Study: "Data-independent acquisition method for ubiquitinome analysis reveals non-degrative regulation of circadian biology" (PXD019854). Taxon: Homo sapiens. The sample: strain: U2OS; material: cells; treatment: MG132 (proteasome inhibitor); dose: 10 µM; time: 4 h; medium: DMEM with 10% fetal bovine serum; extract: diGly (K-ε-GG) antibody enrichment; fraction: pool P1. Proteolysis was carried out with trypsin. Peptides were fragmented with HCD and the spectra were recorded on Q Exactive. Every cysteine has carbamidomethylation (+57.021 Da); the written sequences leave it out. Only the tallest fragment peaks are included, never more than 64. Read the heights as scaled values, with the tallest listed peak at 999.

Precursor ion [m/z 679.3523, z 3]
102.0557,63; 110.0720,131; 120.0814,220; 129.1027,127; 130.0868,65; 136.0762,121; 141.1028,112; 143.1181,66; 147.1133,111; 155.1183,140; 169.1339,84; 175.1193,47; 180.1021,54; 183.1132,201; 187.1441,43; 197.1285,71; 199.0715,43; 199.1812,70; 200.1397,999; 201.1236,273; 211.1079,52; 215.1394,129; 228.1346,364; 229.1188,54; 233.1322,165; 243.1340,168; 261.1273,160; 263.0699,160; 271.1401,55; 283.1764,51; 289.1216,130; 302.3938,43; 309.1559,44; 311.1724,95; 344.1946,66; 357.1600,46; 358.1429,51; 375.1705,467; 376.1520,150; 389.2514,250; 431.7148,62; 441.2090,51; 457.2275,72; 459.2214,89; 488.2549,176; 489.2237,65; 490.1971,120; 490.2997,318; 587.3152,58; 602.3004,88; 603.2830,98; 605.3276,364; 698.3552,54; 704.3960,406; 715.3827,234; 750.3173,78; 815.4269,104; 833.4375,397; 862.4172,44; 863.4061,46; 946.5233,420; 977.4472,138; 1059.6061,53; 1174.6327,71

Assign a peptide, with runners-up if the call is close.
NIM(ox)INLM(ox)DILEVDTK(gg)K
Estimated confidence: confident

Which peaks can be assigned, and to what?
m/z 147.1133: y1 +K
m/z 389.2514: y2 +K(gg)
m/z 490.2997: y3 +T
m/z 605.3276: y4 +D
m/z 704.3960: y5 +V
m/z 833.4375: y6 +E
m/z 946.5233: y7 +L
m/z 1059.6061: y8 +I
m/z 1174.6327: y9 +D
m/z 228.1346: b2 +NI
m/z 375.1705: b3 +M(ox)
m/z 488.2549: b4 +I
m/z 602.3004: b5 +N
m/z 715.3827: b6 +L
m/z 862.4172: b7 +M(ox)
m/z 977.4472: b8 +D
m/z 129.1027: y1-H2O
m/z 130.0868: y1-NH3
m/z 587.3152: y4-H2O
m/z 815.4269: y6-H2O
m/z 211.1079: b2-NH3
m/z 311.1724: b3-CH4SO
m/z 357.1600: b3-H2O
m/z 358.1429: b3-NH3
m/z 698.3552: b6-NH3
m/z 200.1397: a2
m/z 201.1236: int(DI-CO)
m/z 215.1394: int(LE-CO)
m/z 229.1188: int(DI)
m/z 233.1322: int(IM(ox)-CO)
m/z 243.1340: int(LE)
m/z 261.1273: int(IM(ox))
m/z 263.0699: int(M(ox)D)
m/z 344.1946: int(TK(gg))
m/z 376.1520: int(LM(ox)D)
m/z 441.2090: int(DTK(gg)-H2O)
m/z 457.2275: int(LEVD)
m/z 459.2214: int(DTK(gg))
m/z 490.1971: int(NLM(ox)D)
m/z 102.0557: imm E